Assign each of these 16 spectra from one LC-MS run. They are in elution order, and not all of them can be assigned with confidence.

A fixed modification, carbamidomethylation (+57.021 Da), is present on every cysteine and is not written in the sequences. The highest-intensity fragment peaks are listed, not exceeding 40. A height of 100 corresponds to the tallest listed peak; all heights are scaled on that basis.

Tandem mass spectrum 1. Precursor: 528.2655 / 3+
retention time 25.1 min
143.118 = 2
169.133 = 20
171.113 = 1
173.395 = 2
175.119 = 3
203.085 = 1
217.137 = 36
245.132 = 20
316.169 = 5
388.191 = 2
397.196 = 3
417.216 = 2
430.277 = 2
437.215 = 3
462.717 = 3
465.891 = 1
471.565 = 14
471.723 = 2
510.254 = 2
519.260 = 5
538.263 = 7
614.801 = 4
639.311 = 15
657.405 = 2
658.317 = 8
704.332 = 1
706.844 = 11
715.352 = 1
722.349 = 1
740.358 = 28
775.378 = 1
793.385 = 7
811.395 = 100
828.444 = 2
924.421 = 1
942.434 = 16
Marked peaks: 175.119 [y(1) +R], 430.277 [y(4) +AAI], 657.405 [y(6) +QV], 614.801 [y(11)^2+], 658.317 [y(12)^2+ +S], 706.844 [y(13)^2+ +P], 471.565 [y(13)^3+], 171.113 [b(2) +VA], 143.118 [a(2)]
Possible peptides:
1. VAPSGMMDHQVAAIR (90%)
Matched intensity: 14%
Cleavages seen: 6 of 14
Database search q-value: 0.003
Species: Ferrimicrobium acidiphilum
Neutral mass: 1581.775 Da
Termini: one end was not made by the enzyme

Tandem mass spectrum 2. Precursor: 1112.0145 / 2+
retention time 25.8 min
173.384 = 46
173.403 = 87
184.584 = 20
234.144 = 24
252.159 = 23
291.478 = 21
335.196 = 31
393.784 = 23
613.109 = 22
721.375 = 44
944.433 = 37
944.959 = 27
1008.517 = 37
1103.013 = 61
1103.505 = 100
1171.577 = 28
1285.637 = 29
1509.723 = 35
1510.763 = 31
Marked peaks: 234.144 [y(2) +SK], 335.196 [y(3) +T], 721.375 [y(7)], 1008.517 [y(10) +TSV], 1171.577 [y(11) +Y], 1285.637 [y(12) +N], 1509.723 [y(14) +SH], 944.433 [y(17)^2+ +TNY], 1103.013 [precursor-H2O^2+], 1103.505 [precursor-NH3^2+]
Possible peptides:
1. TYATNYSHNYTSVSEGLTSK (90%)
Matched intensity: 59%
Cleavages seen: 8 of 19
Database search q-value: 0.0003
Species: Ferrimicrobium acidiphilum
Neutral mass: 2222.014 Da
Termini: one end was not made by the enzyme

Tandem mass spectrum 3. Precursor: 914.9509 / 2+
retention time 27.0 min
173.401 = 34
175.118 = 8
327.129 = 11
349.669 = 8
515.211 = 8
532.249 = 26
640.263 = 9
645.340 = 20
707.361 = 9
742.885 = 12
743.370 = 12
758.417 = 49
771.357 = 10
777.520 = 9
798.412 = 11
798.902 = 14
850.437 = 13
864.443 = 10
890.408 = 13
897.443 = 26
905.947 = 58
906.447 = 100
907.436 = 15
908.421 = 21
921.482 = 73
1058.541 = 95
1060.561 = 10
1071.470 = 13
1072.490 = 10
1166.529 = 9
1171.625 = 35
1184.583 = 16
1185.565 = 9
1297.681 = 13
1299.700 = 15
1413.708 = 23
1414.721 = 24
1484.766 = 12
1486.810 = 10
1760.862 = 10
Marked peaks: 175.118 [y(1) +R], 532.249 [y(4) +NNE], 645.340 [y(5) +I], 758.417 [y(6) +L], 921.482 [y(7) +Y], 1058.541 [y(8) +H], 1171.625 [y(9) +L], 1299.700 [y(10) +Q], 1413.708 [y(11) +N], 707.361 [y(11)^2+], 1484.766 [y(12) +A], 742.885 [y(12)^2+], 850.437 [y(14)^2+ +SQ], 771.357 [b(7)], 908.421 [b(8) +H], 1071.470 [b(9) +Y], 1184.583 [b(10) +L], 515.211 [y(4)-NH3], 798.412 [y(13)-NH3^2+], 327.129 [b(3)-H2O], 640.263 [b(6)-H2O], 890.408 [b(8)-H2O], 743.370 [a(7)], 905.947 [precursor-H2O^2+], 906.447 [precursor-NH3^2+], 1414.721 [y(11) 13C]
Possible peptides:
1. Q[Deamidated]SQANQLHYLINNER (95%)
Matched intensity: 79%
Cleavages seen: 11 of 14
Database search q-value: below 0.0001
Species: Ferrimicrobium acidiphilum
Neutral mass: 1827.887 Da

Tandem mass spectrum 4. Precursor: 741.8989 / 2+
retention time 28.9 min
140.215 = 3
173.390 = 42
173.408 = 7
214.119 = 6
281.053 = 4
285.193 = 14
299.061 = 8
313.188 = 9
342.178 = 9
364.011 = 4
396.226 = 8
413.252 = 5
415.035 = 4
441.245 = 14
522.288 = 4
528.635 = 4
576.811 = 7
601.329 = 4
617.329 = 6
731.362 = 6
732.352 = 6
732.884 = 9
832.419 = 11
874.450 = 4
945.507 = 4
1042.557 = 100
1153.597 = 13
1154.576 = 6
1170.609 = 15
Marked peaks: 617.329 [y(6)], 731.362 [y(7) +N], 832.419 [y(8) +T], 945.507 [y(9) +L], 1042.557 [y(10) +P], 1170.609 [y(11) +Q], 214.119 [b(3) +VGG], 313.188 [b(4) +V], 441.245 [b(5) +Q], 1153.597 [y(11)-NH3], 576.811 [y(11)-H2O^2+], 285.193 [a(4)], 413.252 [a(5)], 342.178 [int GGVQ]
Possible peptides:
1. VGGVQPLTNALNDGK (99%)
Matched intensity: 65%
Cleavages seen: 7 of 14
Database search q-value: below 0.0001
Species: Ferrimicrobium acidiphilum
Neutral mass: 1481.783 Da
Termini: one end was not made by the enzyme

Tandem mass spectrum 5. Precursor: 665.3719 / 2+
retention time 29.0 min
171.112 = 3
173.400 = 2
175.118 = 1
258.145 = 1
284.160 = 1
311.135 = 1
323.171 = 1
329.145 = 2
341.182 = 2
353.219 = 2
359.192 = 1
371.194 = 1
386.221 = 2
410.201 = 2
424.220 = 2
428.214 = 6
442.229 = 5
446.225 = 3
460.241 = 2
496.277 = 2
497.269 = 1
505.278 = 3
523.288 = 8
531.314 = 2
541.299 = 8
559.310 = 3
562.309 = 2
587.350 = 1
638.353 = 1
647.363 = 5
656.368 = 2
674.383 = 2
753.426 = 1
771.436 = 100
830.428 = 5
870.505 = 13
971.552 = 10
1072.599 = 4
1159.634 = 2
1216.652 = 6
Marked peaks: 175.118 [y(1) +R], 587.350 [y(5)], 674.383 [y(6) +S], 771.436 [y(7) +P], 386.221 [y(7)^2+], 870.505 [y(8) +V], 971.552 [y(9) +T], 1072.599 [y(10) +T], 1159.634 [y(11) +S], 1216.652 [y(12) +G], 171.112 [b(2) +IG], 258.145 [b(3) +S], 359.192 [b(4) +T], 460.241 [b(5) +T], 559.310 [b(6) +V], 656.368 [b(7) +P], 753.426 [y(7)-H2O], 341.182 [b(4)-H2O], 442.229 [b(5)-H2O], 541.299 [b(6)-H2O], 638.353 [b(7)-H2O], 531.314 [a(6)], 284.160 [int VPS]
Possible peptides:
1. IGSTTVPSGILER (99%)
Matched intensity: 79%
Cleavages seen: 9 of 12
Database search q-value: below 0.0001
Species: Ferrimicrobium acidiphilum
Neutral mass: 1328.729 Da
Termini: one end was not made by the enzyme

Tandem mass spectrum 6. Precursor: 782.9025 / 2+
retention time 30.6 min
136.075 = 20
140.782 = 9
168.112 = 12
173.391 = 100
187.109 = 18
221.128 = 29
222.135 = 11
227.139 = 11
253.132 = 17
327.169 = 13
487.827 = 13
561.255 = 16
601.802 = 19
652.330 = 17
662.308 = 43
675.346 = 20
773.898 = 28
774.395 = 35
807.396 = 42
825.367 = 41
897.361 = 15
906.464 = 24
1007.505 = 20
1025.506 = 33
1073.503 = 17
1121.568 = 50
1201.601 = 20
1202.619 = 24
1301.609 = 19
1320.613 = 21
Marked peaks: 807.396 [y(7)], 906.464 [y(8) +V], 1007.505 [y(9) +T], 1121.568 [y(10) +N], 187.109 [b(2) +VS], 675.346 [y(6)-NH3], 652.330 [y(12)-H2O^2+], 773.898 [precursor-H2O^2+], 774.395 [precursor-NH3^2+]
Possible peptides:
1. VSGSLNTVDGNFKIN (90%)
Matched intensity: 33%
Cleavages seen: 5 of 14
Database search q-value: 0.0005
Species: Ferrimicrobium acidiphilum
Neutral mass: 1563.790 Da
Termini: one end was not made by the enzyme

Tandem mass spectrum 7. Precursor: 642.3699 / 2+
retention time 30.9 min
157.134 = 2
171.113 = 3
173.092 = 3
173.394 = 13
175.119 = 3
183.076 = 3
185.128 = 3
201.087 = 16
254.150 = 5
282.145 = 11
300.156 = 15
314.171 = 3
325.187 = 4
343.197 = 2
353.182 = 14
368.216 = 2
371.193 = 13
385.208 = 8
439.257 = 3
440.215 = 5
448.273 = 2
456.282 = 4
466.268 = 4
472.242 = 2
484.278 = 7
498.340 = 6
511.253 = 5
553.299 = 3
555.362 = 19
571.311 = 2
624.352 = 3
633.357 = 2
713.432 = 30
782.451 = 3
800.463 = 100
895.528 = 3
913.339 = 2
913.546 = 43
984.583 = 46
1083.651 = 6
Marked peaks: 175.119 [y(1) +R], 498.340 [y(4) +PIL], 555.362 [y(5) +G], 713.432 [y(7) +AS], 800.463 [y(8) +S], 913.546 [y(9) +L], 984.583 [y(10) +A], 1083.651 [y(11) +V], 201.087 [b(2) +EA], 300.156 [b(3) +V], 371.193 [b(4) +A], 484.278 [b(5) +L], 571.311 [b(6) +S], 782.451 [y(8)-H2O], 895.528 [y(9)-H2O], 448.273 [y(9)-H2O^2+], 183.076 [b(2)-H2O], 282.145 [b(3)-H2O], 353.182 [b(4)-H2O], 466.268 [b(5)-H2O], 553.299 [b(6)-H2O], 173.092 [a(2)], 343.197 [a(4)], 456.282 [a(5)], 157.134 [int AL-CO], 171.113 [int AV], 185.128 [int AL]
Possible peptides:
1. EAVALSASGPILR (99%)
Matched intensity: 87%
Cleavages seen: 8 of 12
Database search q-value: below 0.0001
Species: Ferrimicrobium acidiphilum
Neutral mass: 1282.725 Da
Termini: one end was not made by the enzyme

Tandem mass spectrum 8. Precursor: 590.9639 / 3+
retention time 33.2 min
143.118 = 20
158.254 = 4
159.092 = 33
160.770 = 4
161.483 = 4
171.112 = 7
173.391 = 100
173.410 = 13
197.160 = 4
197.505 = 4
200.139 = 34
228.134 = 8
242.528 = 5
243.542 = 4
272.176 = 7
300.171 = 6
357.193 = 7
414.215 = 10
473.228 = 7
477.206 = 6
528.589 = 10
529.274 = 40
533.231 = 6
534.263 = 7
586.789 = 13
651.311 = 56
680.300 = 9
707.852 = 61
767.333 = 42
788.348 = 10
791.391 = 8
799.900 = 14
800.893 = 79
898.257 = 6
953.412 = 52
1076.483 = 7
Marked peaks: 788.348 [y(7)], 529.274 [y(9)^2+ +LR], 586.789 [y(10)^2+ +D], 651.311 [y(11)^2+ +E], 707.852 [y(12)^2+ +L], 800.893 [y(13)^2+ +W], 534.263 [y(13)^3+], 171.112 [b(2) +GI], 357.193 [b(3) +W], 143.118 [a(2)], 272.176 [int IW-CO], 300.171 [int IW], 159.092 [imm. W]
Possible peptides:
1. GIWLEDLRPDQ[Deamidated]SGQR (40%)
2. GIWLEDLRPDQSGQ[Deamidated]R (40%)
3. something else (20%)
Species: Ferrimicrobium acidiphilum
Neutral mass: 1769.870 Da

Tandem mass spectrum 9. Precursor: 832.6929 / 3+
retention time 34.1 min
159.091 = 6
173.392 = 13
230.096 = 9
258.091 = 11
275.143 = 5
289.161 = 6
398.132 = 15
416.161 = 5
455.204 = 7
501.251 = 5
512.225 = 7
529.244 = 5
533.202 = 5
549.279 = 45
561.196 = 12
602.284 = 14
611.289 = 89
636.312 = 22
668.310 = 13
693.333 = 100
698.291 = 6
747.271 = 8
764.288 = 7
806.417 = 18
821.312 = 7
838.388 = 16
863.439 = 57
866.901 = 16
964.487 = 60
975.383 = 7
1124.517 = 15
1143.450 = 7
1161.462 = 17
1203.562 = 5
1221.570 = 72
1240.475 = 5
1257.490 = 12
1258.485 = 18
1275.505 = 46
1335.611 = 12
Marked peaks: 289.161 [y(3) +GGR], 549.279 [y(5) +PY], 275.143 [y(5)^2+], 636.312 [y(6) +S], 693.333 [y(7) +G], 806.417 [y(8) +L], 863.439 [y(9) +G], 964.487 [y(10) +T], 1124.517 [y(11) +C], 1221.570 [y(12) +P], 611.289 [y(12)^2+], 1335.611 [y(13) +N], 668.310 [y(13)^2+], 838.388 [y(16)^2+ +PGW], 866.901 [y(17)^2+ +G], 764.288 [b(8)], 821.312 [b(9) +G], 975.383 [b(11) +PG], 1161.462 [b(12) +W], 1275.505 [b(13) +N], 1203.562 [y(12)-H2O], 602.284 [y(12)-H2O^2+], 398.132 [b(5)-NH3], 561.196 [b(6)-NH3], 1143.450 [b(12)-H2O], 1257.490 [b(13)-H2O], 1258.485 [b(13)-NH3], 230.096 [int PC-CO], 258.091 [int PC], 416.161 [int PCTG], 455.204 [int PGWN], 529.244 [int PCTGL], 159.091 [imm. W]
Possible peptides:
1. GNN[Deamidated]GAYDAGPGWNPCTGLGSPYGGR (75%)
2. GN[Deamidated]NGAYDAGPGWNPCTGLGSPYGGR (20%)
Species: Ferrimicrobium acidiphilum
Neutral mass: 2495.057 Da

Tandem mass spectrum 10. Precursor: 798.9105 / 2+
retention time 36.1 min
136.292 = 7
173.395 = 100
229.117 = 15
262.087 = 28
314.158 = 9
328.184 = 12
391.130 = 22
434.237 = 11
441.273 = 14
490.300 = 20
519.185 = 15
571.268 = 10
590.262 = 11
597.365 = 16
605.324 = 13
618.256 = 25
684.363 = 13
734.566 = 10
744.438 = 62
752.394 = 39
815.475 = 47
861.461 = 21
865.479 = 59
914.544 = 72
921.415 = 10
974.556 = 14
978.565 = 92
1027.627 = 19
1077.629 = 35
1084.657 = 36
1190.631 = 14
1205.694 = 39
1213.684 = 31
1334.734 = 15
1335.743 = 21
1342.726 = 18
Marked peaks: 490.300 [y(4)], 605.324 [y(5) +D], 752.394 [y(6) +F], 865.479 [y(7) +I], 978.565 [y(8) +I], 1077.629 [y(9) +V], 1205.694 [y(10) +Q], 1334.734 [y(11) +E], 262.087 [b(2) +M[Oxidation]N], 391.130 [b(3) +E], 519.185 [b(4) +Q], 618.256 [b(5) +V], 590.262 [a(5)], 1335.743 [y(11) 13C]
Possible peptides:
1. M[Oxidation]NEQVIIFDTTLR with an M+1 precursor (99%)
Matched intensity: 44%
Cleavages seen: 8 of 12
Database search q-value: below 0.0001
Species: Ferrimicrobium acidiphilum
Neutral mass: 1595.806 Da (M+1 peak)

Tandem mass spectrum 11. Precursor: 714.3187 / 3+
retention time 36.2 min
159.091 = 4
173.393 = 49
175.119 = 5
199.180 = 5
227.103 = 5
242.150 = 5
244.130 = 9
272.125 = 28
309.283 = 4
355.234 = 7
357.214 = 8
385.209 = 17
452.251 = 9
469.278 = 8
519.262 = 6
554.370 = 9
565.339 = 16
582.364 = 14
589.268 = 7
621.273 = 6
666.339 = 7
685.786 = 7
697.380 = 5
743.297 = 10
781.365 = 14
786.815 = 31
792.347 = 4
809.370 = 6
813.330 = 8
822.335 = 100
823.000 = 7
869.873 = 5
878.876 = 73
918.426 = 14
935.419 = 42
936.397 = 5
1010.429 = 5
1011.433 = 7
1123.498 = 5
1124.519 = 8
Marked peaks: 175.119 [y(1) +R], 666.339 [y(5)], 781.365 [y(6) +D], 918.426 [y(7) +H], 685.786 [y(10)^2+ +ECY], 743.297 [y(11)^2+ +D], 786.815 [y(12)^2+ +S], 822.335 [y(13)^2+ +A], 878.876 [y(14)^2+ +I], 935.419 [y(15)^2+ +I], 272.125 [b(3) +N[Deamidated]GV], 385.209 [b(4) +I], 813.330 [y(13)-H2O^2+], 869.873 [y(14)-H2O^2+], 244.130 [a(3)], 357.214 [a(4)], 159.091 [imm. W]
Possible peptides:
1. N[Deamidated]GVIIASDECYHDFGWTR (90%)
Matched intensity: 65%
Cleavages seen: 10 of 17
Species: Ferrimicrobium acidiphilum
Neutral mass: 2139.934 Da

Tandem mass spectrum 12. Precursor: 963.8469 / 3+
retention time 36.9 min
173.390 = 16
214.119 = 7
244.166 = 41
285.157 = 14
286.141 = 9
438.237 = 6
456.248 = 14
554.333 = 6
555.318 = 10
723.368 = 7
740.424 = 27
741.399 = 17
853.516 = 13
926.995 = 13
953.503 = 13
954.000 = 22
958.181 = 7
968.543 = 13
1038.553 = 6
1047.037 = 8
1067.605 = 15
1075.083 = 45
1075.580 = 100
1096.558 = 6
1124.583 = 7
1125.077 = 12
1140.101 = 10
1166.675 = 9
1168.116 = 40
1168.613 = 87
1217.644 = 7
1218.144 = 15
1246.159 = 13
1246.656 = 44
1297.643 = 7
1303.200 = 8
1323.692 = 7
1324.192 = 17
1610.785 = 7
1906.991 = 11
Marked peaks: 244.166 [y(2) +PK], 740.424 [y(7)], 853.516 [y(8) +L], 968.543 [y(9) +D], 1067.605 [y(10) +V], 1166.675 [y(11) +V], 926.995 [y(18)^2+], 1075.580 [y(21)^2+ +PSI], 1140.101 [y(22)^2+ +Q[Deamidated]], 1168.613 [y(23)^2+ +G], 1218.144 [y(24)^2+ +V], 1246.656 [y(25)^2+ +G], 1303.200 [y(26)^2+ +L], 214.119 [b(2) +VN], 285.157 [b(3) +A], 554.333 [b(6) +LGV], 1610.785 [b(17)], 1323.692 [b(27)^2+], 438.237 [b(5)-NH3], 723.368 [b(8)-NH3], 958.181 [precursor-NH3^3+], 286.141 [int VGQ[Deamidated]], 1324.192 [b(27)^2+ 13C]
Possible peptides:
1. VNALGVGQ[Deamidated]PSIGQQ[Deamidated]GSDIVVDLPGVKDPK (45%)
2. VNALGVGQ[Deamidated]PSIGQ[Deamidated]QGSDIVVDLPGVKDPK (45%)
Species: Ferrimicrobium acidiphilum
Neutral mass: 2888.519 Da

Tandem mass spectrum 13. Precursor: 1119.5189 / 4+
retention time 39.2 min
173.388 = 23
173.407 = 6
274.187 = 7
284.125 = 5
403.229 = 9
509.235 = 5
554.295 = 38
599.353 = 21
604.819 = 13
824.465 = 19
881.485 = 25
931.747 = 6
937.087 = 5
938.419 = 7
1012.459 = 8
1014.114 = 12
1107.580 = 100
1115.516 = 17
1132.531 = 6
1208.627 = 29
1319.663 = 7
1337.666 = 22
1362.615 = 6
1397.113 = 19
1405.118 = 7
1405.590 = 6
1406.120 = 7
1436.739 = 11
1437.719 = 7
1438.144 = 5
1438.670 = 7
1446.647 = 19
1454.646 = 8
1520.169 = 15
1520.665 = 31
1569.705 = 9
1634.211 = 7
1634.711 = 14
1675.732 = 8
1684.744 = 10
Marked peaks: 274.187 [y(2) +VR], 403.229 [y(3) +E], 599.353 [y(5) +PV], 824.465 [y(7) +PQ], 881.485 [y(8) +G], 1107.580 [y(10) +PE], 554.295 [y(10)^2+], 1208.627 [y(11) +T], 604.819 [y(11)^2+], 1337.666 [y(12) +E], 1436.739 [y(13) +V], 938.419 [b(16)^2+], 1132.531 [b(19)^2+ +FLQ], 1397.113 [b(25)^2+], 931.747 [b(25)^3+], 1446.647 [b(26)^2+ +V], 1520.169 [b(27)^2+ +M[Oxidation]], 1569.705 [b(28)^2+ +V], 1634.211 [b(29)^2+ +E], 1684.744 [b(30)^2+ +T], 1319.663 [y(12)-H2O], 1438.144 [b(26)-NH3^2+], 1675.732 [b(30)-H2O^2+], 284.125 [int PEG], 509.235 [int PEGPQ], 1520.665 [b(27)^2+ 13C], 1634.711 [b(29)^2+ 13C]
Possible peptides:
1. VDVGW[Dioxidation]SEAPEAHHWELFLQDNDGGAVM[Oxidation]VETPEGPQPVEVR (15%)
2. VDVGWSEAPEAHHW[Dioxidation]ELFLQDNDGGAVM[Oxidation]VETPEGPQPVEVR (15%)
3. something else (70%)
Neutral mass: 4474.046 Da

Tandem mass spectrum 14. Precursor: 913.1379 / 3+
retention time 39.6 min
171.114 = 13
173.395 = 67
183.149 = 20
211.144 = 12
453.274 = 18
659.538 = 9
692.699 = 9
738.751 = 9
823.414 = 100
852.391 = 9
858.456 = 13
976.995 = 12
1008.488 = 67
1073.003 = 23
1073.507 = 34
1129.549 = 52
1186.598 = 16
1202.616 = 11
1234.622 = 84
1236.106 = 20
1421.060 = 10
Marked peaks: 1008.488 [y(18)^2+], 1073.003 [y(19)^2+ +E], 1129.549 [y(20)^2+ +L], 1234.622 [y(22)^2+ +PI], 823.414 [y(22)^3+], 171.114 [b(2) +GL], 1202.616 [y(22)-CH4SO^2+], 453.274 [int PILE], 1073.507 [y(19)^2+ 13C]
Possible peptides:
1. GLVPILEPEIDIASPDKQ[Deamidated]AAEDM[Oxidation]LR (45%)
2. something else (55%)
Neutral mass: 2736.392 Da

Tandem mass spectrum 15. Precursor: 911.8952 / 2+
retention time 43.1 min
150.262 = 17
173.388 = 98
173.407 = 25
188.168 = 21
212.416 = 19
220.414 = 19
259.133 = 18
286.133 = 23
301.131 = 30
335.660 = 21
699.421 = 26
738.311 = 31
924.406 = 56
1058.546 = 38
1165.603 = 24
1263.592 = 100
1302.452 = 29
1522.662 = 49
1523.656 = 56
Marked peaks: 738.311 [y(5)], 924.406 [y(6) +W], 1263.592 [y(9) +PEI], 1522.662 [y(12) +DGS], 301.131 [b(2) +NW], 1523.656 [y(12) 13C]
Possible peptides:
1. NWDGSPEIWWN[Deamidated]DFR (85%)
2. something else (15%)
Matched intensity: 46%
Cleavages seen: 4 of 13
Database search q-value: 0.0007
Species: Ferrimicrobium acidiphilum
Neutral mass: 1821.776 Da

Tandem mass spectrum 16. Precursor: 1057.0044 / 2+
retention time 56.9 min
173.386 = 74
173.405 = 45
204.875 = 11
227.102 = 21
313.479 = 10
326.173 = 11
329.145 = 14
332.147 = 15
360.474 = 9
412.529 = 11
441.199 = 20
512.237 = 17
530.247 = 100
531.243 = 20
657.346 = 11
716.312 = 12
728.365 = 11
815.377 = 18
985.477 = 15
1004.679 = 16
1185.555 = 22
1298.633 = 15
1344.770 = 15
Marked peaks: 530.247 [y(5)], 716.312 [y(7) +GE], 815.377 [y(8) +V], 329.145 [b(3) +NDV], 985.477 [b(9)], 1185.555 [b(11) +AE], 1298.633 [b(12) +L], 512.237 [y(5)-H2O], 227.102 [int EP], 326.173 [int PEV], 441.199 [int PEVD]
Possible peptides:
1. NDVPLSDMIAELVGEPEVDA (90%)
Matched intensity: 52%
Cleavages seen: 6 of 19
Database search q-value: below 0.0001
Species: Ferrimicrobium acidiphilum
Neutral mass: 2111.994 Da
Termini: one end was not made by the enzyme

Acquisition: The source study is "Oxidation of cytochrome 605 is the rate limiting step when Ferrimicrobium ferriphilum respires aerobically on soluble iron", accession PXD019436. Taxonomy: Ferrimicrobium acidiphilum DSM 19497. Recorded for this sample: run type: fraction series; strain: DSM 19497; material: cells; fraction: basic reverse phase fraction 09. Peptides were generated by digestion with trypsin. MS2 spectra: HCD, acquired on Orbitrap Fusion.